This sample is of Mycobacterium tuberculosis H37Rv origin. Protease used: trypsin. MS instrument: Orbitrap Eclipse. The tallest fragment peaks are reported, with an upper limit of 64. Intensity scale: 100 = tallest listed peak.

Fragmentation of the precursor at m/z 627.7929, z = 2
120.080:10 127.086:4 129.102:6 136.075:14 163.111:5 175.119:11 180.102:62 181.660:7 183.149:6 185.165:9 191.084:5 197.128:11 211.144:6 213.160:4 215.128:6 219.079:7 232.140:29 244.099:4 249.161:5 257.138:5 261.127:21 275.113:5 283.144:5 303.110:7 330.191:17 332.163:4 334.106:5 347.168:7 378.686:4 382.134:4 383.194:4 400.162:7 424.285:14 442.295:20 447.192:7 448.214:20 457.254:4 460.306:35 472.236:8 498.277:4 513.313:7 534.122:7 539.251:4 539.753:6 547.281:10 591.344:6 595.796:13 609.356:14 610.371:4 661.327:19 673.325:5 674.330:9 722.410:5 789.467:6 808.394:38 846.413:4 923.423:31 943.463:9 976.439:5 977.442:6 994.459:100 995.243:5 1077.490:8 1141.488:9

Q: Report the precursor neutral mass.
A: Using (m/z − 1.00728) × 2, the mass is 1253.571 Da.

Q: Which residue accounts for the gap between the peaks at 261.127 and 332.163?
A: Between the peaks lies a gap of 71.036, matching alanine (A), for which the residue mass is 71.037.

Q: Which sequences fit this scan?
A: IM[Oxidation]ADFNVTDGR
P(correct): 99%
Runners-up: nothing close

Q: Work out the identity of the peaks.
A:
994.459 → y9
808.394 → y7
923.423 → y8
232.140 → y2
261.127 → b2
448.214 → y4
661.327 → y6
595.796 → precursor-64^2+
175.119 → y1
197.128 → b2-64
120.080 → imm. F
547.281 → y5
1141.488 → y10
1077.490 → y10-64
347.168 → y3
447.192 → b4
219.079 → int M[Oxidation]A
977.442 → y9-18 isotope
976.439 → y9-18
334.106 → int M[Oxidation]AD
191.084 → int M[Oxidation]A-28
332.163 → b3
383.194 → b4-64

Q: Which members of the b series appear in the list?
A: b2, b3 and b4.

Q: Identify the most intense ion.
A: The annotation at m/z 994.459 is y9, which stands for the last 9 residues (ADFNVTDGR), charge 1+.